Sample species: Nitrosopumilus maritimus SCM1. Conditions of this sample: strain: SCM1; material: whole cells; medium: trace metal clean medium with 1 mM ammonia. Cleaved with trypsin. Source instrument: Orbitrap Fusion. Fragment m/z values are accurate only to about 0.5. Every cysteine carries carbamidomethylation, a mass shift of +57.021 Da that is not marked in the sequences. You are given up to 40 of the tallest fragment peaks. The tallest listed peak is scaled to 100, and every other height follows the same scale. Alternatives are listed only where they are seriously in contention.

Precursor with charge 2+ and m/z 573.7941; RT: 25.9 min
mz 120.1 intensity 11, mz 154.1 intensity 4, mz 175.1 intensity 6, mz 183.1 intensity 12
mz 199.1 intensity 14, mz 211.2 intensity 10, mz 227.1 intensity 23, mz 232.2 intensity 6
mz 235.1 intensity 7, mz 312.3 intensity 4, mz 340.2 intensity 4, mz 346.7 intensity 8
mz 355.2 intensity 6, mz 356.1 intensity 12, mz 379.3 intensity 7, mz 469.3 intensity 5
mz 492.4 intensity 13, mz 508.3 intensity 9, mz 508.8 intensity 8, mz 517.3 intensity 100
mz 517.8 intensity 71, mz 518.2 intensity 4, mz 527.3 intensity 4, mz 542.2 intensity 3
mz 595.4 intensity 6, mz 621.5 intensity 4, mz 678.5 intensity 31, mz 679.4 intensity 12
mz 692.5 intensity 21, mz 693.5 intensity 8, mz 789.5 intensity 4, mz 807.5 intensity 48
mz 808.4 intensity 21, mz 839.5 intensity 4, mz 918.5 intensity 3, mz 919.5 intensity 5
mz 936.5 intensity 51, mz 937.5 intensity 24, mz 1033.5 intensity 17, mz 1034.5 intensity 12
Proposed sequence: LPEEGELFGR (confidence 0.99)
Modifications: none; Formula: C51H79N13O17; Calculated mass: 1145.5717 Da; Precursor mass error: +1.7 ppm; Intensity explained: 67%; Source protein: Translation initiation factor 1A (eif1a, A9A209); Residues: 17-26; Species: Nitrosopumilus maritimus; Neutral mass: 1145.574 Da; Order taken from the database: none
Fragment ions:
- 175.1: y_1
- 232.2: y_2
- 379.3: y_3
- 492.4: y_4
- 621.5: y_5
- 678.5: y_6
- 807.5: y_7
- 936.5: y_8
- 1033.5: y_9
- 517.3: y_9(2+)
- 211.2: b_2
- 340.2: b_3
- 469.3: b_4
- 789.5: y_7-H2O
- 918.5: y_8-H2O
- 919.5: y_8-NH3
- 508.3: b_5-H2O
- 183.1: a_2
- 312.3: a_3
- 120.1: immonium F
- 679.4: y_6 13C
- 808.4: y_7 13C
- 937.5: y_8 13C
- 1034.5: y_9 13C